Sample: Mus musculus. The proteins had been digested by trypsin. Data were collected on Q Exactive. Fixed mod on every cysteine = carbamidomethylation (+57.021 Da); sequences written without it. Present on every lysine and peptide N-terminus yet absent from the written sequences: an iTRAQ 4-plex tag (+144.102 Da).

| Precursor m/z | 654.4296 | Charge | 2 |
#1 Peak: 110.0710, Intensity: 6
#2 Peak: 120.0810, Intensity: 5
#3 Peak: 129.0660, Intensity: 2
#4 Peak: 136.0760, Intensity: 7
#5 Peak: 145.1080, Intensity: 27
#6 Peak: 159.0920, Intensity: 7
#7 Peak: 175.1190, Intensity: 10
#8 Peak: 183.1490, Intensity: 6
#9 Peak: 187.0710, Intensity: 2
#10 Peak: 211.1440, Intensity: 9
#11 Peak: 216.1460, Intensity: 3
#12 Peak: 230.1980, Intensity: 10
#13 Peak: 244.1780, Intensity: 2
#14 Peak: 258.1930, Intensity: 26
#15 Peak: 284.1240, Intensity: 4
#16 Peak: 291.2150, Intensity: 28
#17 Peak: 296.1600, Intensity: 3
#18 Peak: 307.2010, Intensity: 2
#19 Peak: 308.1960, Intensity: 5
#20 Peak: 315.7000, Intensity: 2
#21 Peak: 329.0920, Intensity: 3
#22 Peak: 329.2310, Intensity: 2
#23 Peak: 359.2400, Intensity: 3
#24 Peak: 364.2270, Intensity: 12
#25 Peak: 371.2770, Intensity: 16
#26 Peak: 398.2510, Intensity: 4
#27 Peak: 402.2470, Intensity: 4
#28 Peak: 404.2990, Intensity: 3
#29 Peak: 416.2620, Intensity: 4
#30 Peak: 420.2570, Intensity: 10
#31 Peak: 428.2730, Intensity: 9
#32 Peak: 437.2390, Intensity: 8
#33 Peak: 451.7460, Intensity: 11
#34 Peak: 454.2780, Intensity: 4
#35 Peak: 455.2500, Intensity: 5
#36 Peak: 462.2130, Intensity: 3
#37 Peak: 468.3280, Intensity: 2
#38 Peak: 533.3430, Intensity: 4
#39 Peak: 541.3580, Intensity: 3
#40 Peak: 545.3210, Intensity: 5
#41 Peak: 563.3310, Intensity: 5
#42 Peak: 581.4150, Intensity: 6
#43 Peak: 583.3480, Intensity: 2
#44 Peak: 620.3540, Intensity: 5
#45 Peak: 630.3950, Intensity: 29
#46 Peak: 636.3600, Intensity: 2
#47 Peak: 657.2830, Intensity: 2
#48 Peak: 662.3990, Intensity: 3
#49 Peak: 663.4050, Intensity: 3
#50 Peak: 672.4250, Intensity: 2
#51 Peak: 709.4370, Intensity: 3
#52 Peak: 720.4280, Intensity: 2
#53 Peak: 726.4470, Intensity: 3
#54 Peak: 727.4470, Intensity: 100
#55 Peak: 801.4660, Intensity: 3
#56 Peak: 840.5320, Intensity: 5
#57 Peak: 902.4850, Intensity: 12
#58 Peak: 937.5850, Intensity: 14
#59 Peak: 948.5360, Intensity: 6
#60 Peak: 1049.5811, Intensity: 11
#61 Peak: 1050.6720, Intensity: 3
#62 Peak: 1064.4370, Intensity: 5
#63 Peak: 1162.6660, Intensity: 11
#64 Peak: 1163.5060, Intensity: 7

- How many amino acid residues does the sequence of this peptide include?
  9 residues.

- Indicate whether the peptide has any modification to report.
  Nope.

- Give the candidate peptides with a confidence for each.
  LLPLPPLEK - almost certain, 99%

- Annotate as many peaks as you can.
  intact tag (145.11), internal LP-CO (183.15), internal LP (211.14), a1 (230.20), b1 (258.19), y1 (291.22), internal PLP (308.20), y4++ (315.70), y5++ (364.23), b2 (371.28), y2-H2O (402.25), y2 (420.26), internal PPLE (437.24), b3 (468.33), y3 (533.34), b4 (581.42), y4 (630.40), y5-H2O (709.44), y5 (727.45), y6 (840.53), y7 (937.59), y8 (1050.67)